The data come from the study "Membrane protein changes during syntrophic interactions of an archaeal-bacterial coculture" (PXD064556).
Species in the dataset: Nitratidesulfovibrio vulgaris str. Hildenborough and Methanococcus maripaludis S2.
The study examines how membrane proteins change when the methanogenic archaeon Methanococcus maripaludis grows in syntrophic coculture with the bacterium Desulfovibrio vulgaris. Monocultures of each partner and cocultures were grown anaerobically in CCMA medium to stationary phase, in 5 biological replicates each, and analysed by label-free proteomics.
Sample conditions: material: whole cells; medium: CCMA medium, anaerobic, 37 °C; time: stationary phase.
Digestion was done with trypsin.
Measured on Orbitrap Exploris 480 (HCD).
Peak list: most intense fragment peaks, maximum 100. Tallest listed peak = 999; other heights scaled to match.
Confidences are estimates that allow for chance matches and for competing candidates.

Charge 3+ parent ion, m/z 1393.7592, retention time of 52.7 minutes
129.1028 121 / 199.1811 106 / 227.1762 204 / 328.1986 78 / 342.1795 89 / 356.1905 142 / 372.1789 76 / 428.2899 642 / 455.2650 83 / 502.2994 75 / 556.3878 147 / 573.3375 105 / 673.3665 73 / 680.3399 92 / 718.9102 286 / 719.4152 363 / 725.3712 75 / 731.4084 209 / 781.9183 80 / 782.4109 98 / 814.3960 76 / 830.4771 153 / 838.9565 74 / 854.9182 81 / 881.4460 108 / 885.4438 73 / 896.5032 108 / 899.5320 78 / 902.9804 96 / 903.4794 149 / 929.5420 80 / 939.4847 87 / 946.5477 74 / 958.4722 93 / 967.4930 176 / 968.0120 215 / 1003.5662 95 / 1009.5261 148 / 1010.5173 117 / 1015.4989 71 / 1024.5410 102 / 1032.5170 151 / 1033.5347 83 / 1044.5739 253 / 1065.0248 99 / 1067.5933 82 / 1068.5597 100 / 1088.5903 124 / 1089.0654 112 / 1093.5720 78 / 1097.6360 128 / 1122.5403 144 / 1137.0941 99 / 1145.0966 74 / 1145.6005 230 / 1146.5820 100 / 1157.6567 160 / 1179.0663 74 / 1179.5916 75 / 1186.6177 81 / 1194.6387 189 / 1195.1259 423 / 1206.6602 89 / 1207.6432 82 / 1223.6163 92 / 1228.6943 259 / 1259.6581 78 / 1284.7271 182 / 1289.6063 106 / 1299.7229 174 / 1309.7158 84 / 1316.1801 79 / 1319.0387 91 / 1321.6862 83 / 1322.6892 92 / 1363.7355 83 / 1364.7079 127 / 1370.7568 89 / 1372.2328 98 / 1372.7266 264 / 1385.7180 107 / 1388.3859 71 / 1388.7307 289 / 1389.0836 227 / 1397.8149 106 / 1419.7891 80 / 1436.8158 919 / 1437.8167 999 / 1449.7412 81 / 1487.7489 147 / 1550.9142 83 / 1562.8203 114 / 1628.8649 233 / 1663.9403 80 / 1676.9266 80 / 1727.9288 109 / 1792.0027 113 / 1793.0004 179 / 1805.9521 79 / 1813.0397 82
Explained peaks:
y4 428.29
y5 +K 556.39
y10 1097.64
y13 +PEI 1436.82
y13++ 718.91
y15 +NI 1663.94
y17 +GA 1792.00
y17++ 896.50
b2 +LL 227.18
b10 1093.57
b11 +L 1206.66
b12 +D 1321.69
b13 +Q 1449.74
b13++ 725.37
b14 +I 1562.82
b14++ 781.92
b16++ +LE 902.98
b17++ +E 967.49
b20++ +LQN 1145.10
b21++ +V 1194.64
b25++ 1372.23
y1-H2O 129.10
y13-NH3 1419.79
b9-NH3 939.48
b25-NH3++ 1363.74
a2 199.18
int QNV 342.18
int LEE 372.18
int LQNV 455.27
y13++ iso1 719.42
b16++ iso1 903.48
b12 iso1 1322.69
b25++ iso1 1372.73
y13 iso1 1437.82
y17 iso1 1793.00
Possible sequences: {"LLISGDTQQHLDQILEELQNVGANIPEIENANLKPALK": 0.90}
Bond coverage: 15 of 37 | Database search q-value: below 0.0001 | Protein match: Ornithine cyclodeaminase (MMP1218, Q6LXX7) | Residues: 51-88 | Taxon: Methanococcus maripaludis | Neutral mass: 4178.256 Da